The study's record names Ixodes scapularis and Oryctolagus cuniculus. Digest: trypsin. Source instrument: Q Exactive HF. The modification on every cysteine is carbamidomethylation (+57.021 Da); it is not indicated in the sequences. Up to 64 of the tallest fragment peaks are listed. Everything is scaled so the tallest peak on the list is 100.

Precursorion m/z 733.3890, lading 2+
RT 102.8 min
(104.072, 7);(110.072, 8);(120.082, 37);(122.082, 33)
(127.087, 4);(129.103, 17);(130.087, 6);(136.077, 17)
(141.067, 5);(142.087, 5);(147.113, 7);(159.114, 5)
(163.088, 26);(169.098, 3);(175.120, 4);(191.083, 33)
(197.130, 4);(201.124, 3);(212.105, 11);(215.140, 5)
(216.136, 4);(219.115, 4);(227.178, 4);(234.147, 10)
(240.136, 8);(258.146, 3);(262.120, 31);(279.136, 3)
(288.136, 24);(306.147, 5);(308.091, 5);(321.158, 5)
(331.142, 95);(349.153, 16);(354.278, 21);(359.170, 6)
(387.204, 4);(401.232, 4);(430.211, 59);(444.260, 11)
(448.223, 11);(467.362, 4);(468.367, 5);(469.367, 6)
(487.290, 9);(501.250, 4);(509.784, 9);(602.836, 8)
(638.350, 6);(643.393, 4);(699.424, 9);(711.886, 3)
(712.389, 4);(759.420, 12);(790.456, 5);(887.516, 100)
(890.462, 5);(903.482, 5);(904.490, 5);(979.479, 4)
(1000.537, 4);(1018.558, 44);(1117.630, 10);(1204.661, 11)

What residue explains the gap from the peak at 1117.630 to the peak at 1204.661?
The interval measures 87.031 and matches serine (S), residue mass 87.032.

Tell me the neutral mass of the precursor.
1464.763 Da, from (m/z − 1.00728) × 2.

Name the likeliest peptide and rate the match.
[Carbamyl]-FASVMPFRPGVSK
Confidence in the match: 0.90

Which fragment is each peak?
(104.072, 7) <?>;(110.072, 8) <?>;(120.082, 37) <imm F>;(122.082, 33) <?>
(127.087, 4) <?>;(129.103, 17) <y1-H2O>;(130.087, 6) <y1-NH3>;(136.077, 17) <?>
(141.067, 5) <?>;(142.087, 5) <?>;(147.113, 7) <y1>;(159.114, 5) <?>
(163.088, 26) <a1>;(169.098, 3) <?>;(175.120, 4) <?>;(191.083, 33) <b1>
(197.130, 4) <?>;(201.124, 3) <?>;(212.105, 11) <?>;(215.140, 5) <?>
(216.136, 4) <y2-H2O>;(219.115, 4) <?>;(227.178, 4) <?>;(234.147, 10) <y2>
(240.136, 8) <int(ASV-H2O)>;(258.146, 3) <int(ASV)>;(262.120, 31) <b2>;(279.136, 3) <?>
(288.136, 24) <?>;(306.147, 5) <?>;(308.091, 5) <?>;(321.158, 5) <a3>
(331.142, 95) <b3-H2O>;(349.153, 16) <b3>;(354.278, 21) <?>;(359.170, 6) <?>
(387.204, 4) <?>;(401.232, 4) <int(PFR)>;(430.211, 59) <b4-H2O>;(444.260, 11) <y8++>
(448.223, 11) <b4>;(467.362, 4) <?>;(468.367, 5) <?>;(469.367, 6) <?>
(487.290, 9) <y5>;(501.250, 4) <?>;(509.784, 9) <y9++>;(602.836, 8) <y11++>
(638.350, 6) <y12++>;(643.393, 4) <y6>;(699.424, 9) <?>;(711.886, 3) <?>
(712.389, 4) <?>;(759.420, 12) <?>;(790.456, 5) <y7>;(887.516, 100) <y8>
(890.462, 5) <?>;(903.482, 5) <?>;(904.490, 5) <?>;(979.479, 4) <b8>
(1000.537, 4) <y9-H2O>;(1018.558, 44) <y9>;(1117.630, 10) <y10>;(1204.661, 11) <y11>

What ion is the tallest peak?
m/z 887.516 represents y8, namely the last 8 residues (PFRPGVSK), charge 1+.

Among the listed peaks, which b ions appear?
b1, b2, b3, b4 and b8.

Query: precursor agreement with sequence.
From the calculated m/z, 733.3847, an error of +5.9 ppm follows.